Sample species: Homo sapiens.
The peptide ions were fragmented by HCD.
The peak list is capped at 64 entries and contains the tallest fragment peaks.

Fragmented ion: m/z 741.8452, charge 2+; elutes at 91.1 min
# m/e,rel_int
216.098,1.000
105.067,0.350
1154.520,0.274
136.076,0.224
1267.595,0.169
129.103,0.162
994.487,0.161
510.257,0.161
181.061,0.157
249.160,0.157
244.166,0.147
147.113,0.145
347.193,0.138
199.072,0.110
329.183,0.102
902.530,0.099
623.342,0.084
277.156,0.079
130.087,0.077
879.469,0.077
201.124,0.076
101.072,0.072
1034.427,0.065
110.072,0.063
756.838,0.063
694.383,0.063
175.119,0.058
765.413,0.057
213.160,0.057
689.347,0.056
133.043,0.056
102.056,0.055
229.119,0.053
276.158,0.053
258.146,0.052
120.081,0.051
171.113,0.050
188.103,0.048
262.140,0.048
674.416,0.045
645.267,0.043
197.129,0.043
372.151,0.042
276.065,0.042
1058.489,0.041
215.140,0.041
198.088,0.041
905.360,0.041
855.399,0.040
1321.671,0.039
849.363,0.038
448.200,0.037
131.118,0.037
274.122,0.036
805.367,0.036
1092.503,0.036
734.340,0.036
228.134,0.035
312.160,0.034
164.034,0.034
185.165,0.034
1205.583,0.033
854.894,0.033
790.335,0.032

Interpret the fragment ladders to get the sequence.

The precursor m/z of 741.8452 at charge 2+ translates to a neutral mass of 1481.676 Da.

Here is the y series, read from the C-terminus and starting from water plus a proton (19.018):
y1 147.113: +128.095 = K
y2 276.158: +129.045 = possibly E
y3 347.193: +71.035 = A
y4 510.257: +163.064 = Y
y5 623.342: +113.085 = L/I
y6 694.383: +71.041 = A
y7 765.413: +71.030 = A
y9 994.487: +229.074 = a gap, perhaps D + N
y10 1154.520: +160.033 = C(+57.02)
y11 1267.595: +113.075 = L/I
Beyond the last y ion, up to the whole peptide (MH+): 215.09 = a gap, perhaps N + T, or Q + S

Here is the b series, read from the N-terminus and starting from a proton (1.007):
b2 216.098: +215.091 = a gap, perhaps N + T, or Q + S
b3 329.183: +113.085 = L/I

From these steps alone: {215.091}LC(+57.02){229.074}AALYA{129.045}K. L stands for leucine or isoleucine, which have the same mass.

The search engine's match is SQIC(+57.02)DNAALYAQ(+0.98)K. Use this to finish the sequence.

- SQ: calculated 215.091, observed 215.091
- DN: calculated 229.070, observed 229.074
- Q(+0.98): calculated 129.043, observed 129.045
Calculated mass 1481.682 Da; observed 1481.676 Da.

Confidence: 99%
Assigned peaks: 147.113 y1, 276.158 y2, 347.193 y3, 510.257 y4, 623.342 y5, 694.383 y6, 765.413 y7, 994.487 y9, 1154.520 y10, 1267.595 y11, 216.098 b2, 329.183 b3, 129.103 y1-H2O, 130.087 y1-NH3, 258.146 y2-H2O, 198.088 b2-H2O, 199.072 b2-NH3, 312.160 b3-NH3, 188.103 a2, 249.160 internal LY-CO, 274.122 internal IC(+57.02), 276.065 internal C(+57.02)D, 277.156 internal LY, 372.151 internal DNAA, 101.072 immonium Q, 133.043 immonium C(cam), 136.076 immonium Y